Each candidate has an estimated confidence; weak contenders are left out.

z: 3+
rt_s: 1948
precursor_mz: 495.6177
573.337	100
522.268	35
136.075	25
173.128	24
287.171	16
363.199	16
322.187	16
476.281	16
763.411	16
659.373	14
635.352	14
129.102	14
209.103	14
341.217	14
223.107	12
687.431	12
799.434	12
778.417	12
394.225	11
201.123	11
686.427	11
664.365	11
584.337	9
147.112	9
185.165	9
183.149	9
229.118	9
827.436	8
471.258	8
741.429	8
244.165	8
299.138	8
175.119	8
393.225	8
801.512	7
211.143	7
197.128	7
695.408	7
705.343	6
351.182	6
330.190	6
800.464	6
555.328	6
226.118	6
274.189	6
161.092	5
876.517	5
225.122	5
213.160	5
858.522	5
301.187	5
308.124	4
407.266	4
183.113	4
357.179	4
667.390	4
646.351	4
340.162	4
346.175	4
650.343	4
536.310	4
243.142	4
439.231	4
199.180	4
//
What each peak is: 175.119 y1+, 226.118 b2-NH3+, 243.142 b2+, 287.171 y5++, 346.175 y3-NH3+, 363.199 y3+, 471.258 b4+, 476.281 y4+, 555.328 y5-H2O+, 573.337 y5+, 584.337 b5+, 686.427 y6+, 799.434 b7+, 800.464 y7+
ID: NKVEITNLPLSTR
How sure: confident, 99%
Modified residues: none
Elemental formula: C64H113N19O21
Theoretical neutral mass: 1483.8358 Da
Mass error: -3.1 ppm
Intensity explained: 33%
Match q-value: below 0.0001
Order not shown by the fragments: N1-K2, V3-E4, S11-T12

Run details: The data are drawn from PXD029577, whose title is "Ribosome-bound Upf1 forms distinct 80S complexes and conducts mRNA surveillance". The sample was taken from Saccharomyces cerevisiae. The sample: method: Orbitrap Fusion Lumos, C-terminal FLAG tag dataset. Cleavage enzyme: trypsin.